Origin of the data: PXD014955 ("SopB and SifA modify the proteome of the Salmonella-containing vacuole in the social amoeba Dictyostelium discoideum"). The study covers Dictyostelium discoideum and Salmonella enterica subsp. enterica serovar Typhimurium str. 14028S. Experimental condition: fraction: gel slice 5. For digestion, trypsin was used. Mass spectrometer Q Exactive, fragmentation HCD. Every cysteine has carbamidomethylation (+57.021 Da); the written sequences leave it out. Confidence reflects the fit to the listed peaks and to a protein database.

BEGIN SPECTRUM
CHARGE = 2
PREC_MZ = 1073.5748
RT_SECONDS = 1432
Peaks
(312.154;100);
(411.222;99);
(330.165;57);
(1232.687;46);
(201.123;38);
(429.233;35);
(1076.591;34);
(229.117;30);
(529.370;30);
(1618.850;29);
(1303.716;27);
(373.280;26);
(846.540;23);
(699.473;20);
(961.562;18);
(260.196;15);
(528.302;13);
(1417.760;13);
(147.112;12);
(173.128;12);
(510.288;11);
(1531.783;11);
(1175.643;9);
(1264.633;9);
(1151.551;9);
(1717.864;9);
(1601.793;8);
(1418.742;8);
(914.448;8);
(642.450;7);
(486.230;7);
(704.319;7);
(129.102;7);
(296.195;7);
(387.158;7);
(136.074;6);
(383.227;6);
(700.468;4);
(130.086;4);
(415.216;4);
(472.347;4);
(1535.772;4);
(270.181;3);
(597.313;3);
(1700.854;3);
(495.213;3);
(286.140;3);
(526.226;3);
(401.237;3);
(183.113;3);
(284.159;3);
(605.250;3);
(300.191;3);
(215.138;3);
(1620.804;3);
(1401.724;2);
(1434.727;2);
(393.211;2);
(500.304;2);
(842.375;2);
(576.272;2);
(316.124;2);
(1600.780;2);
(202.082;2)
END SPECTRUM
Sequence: DLTVVSNNAGVDDFGLGVLLK [99%]
Chemical formula: C95H156N24O32
Precursor error: +1.5 ppm
Explained intensity: 85%
Backbone bonds with an ion: 18 of 20
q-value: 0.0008
Residues the ladder does not order: D1-L2, G10-V11
Peak annotations:
129.102	y1-H2O
130.086	y1-NH3
147.112	y1
201.123	a2
202.082	internal SN
215.138	internal LT
229.117	b2
260.196	y2
270.181	internal LGV
300.191	internal TVV
312.154	b3-H2O
316.124	internal SNN
330.165	b3
373.280	y3
387.158	internal SNNA
401.237	a4
411.222	b4-H2O
429.233	b4
472.347	y4
500.304	a5
510.288	b5-H2O
528.302	b5
529.370	y5
597.313	b6-H2O
642.450	y6
699.473	y7
846.540	y8
914.448	b9
961.562	y9
1076.591	y10
1232.687	y12
1303.716	y13
1417.760	y14
1531.783	y15
1601.793	y16-NH3
1618.850	y16
1700.854	y17-NH3